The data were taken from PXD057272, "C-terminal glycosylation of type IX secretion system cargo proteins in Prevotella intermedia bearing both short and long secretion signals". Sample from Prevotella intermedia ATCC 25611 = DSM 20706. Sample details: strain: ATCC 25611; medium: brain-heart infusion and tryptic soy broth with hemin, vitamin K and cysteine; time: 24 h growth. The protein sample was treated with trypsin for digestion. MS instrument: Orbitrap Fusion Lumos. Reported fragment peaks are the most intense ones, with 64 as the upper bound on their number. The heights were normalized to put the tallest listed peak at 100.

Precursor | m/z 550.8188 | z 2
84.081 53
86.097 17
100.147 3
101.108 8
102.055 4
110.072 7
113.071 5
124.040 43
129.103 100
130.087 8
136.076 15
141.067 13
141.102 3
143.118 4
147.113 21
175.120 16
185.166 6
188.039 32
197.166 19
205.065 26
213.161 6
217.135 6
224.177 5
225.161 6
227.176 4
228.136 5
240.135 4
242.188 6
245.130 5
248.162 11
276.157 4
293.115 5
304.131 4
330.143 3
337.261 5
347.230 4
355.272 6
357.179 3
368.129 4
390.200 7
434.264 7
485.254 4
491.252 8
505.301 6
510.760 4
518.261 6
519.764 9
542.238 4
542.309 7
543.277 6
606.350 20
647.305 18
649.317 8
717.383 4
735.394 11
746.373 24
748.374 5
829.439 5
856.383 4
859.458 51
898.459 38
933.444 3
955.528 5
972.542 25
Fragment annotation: 84.081: Imm-K-NH3; 86.097: Imm-L/I; 101.108: a1; 102.055: Imm-E; 129.103: y1-H2O; 130.087: y1-NH3; 147.113: y1; 224.177: b2-H2O; 225.161: b2-NH3; 242.188: b2; 276.157: y2; 337.261: b3-H2O; 355.272: b3; 357.179: internal-VEQ; 390.200: y3; 518.261: y4; 542.309: p-NH3++; 647.305: y5; 746.373: y6; 859.458: y7; 972.542: y8
Top hit: KLLVEQNEK [high]
Modified residues: none
Elemental formula: C48H85N13O16
Mass error: -0.6 ppm
Backbone bonds with an ion: 8 of 8
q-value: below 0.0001
Looks chimeric with: GM[Oxidation]YETASVTK, 2+, precursor 551.76. Ions: 205.065: b2; 248.162: y2; 347.230: y3; 368.129: b3; 434.264: y4; 505.301: y5; 606.350: y6; 735.394: y7; 898.459: y8